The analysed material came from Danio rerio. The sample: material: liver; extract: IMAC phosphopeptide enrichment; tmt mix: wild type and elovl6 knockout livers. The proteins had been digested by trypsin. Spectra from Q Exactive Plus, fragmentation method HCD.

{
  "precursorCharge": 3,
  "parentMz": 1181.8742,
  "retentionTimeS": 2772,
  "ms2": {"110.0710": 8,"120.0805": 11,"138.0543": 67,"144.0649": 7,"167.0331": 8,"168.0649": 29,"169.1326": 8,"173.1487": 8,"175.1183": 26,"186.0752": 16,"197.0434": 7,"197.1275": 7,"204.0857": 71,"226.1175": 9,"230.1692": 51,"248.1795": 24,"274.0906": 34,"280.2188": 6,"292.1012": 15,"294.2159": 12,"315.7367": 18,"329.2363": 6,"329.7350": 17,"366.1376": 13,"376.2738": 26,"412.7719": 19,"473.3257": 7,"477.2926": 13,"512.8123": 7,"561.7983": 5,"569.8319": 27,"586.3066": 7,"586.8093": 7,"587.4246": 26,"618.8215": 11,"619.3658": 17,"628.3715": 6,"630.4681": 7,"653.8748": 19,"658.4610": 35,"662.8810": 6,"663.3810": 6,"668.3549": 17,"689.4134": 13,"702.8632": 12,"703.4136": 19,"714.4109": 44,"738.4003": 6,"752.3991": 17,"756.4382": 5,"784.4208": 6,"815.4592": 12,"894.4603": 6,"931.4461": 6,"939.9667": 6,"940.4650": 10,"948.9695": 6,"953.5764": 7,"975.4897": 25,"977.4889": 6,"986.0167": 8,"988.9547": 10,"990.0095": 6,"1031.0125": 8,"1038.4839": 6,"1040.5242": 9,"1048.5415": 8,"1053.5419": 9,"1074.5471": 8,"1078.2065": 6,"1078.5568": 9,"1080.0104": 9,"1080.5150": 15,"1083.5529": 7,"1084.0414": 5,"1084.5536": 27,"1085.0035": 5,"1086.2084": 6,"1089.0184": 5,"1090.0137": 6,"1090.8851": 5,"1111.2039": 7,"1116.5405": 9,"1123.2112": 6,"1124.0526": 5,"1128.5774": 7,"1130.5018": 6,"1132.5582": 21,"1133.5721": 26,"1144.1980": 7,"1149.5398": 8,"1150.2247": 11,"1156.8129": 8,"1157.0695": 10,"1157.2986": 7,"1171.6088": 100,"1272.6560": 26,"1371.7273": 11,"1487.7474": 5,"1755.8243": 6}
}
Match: (tmt)-K(tmt)APS(ph)EANVS(ph)VC(cam)S(ph)EDVTPVC(cam)TPSLLER [very strong]
Modifications: a TMT 6/10/11-plex tag on the N-terminus, a TMT 6/10/11-plex tag on K1, phosphorylation on S4, phosphorylation on S9, carbamidomethylation on C11, phosphorylation on S12 and carbamidomethylation on C19; Molecular formula: C134[13C]8H240N35[15N]2O57P3S2; Calculated mass: 3542.5882 Da; Precursor error: +3.5 ppm; Bond coverage: 13 of 25; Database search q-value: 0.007
Assigned peaks:
| m/z | ion |
|---|---|
| 1171.6088 | y10 |
| 230.1692 | cleaved tag |
| 714.4109 | y6 |
| 658.4610 | b2 |
| 569.8319 | b7-H3PO4++ |
| 175.1183 | y1 |
| 587.4246 | b1 |
| 1272.6560 | y11 |
| 975.4897 | y8 |
| 412.7719 | b4-H3PO4++ |
| 329.7350 | b2++ |
| 752.3991 | b10-H3PO4++ |
| 619.3658 | b8-H3PO4++ |
| 668.3549 | b8++ |
| 477.2926 | b5-H3PO4++ |
| 294.2159 | b1++ |
| 702.8632 | b9-H3PO4++ |
| 815.4592 | y7 |
| 618.8215 | b7++ |
| 1371.7273 | y12 |
| 1074.5471 | y9 |
| 586.8093 | y10++ M+1 |
| 586.3066 | y10++ |
| 630.4681 | a2 |
| 512.8123 | b6-H3PO4++ |
| 953.5764 | b5-H3PO4 |
| 561.7983 | b6++ |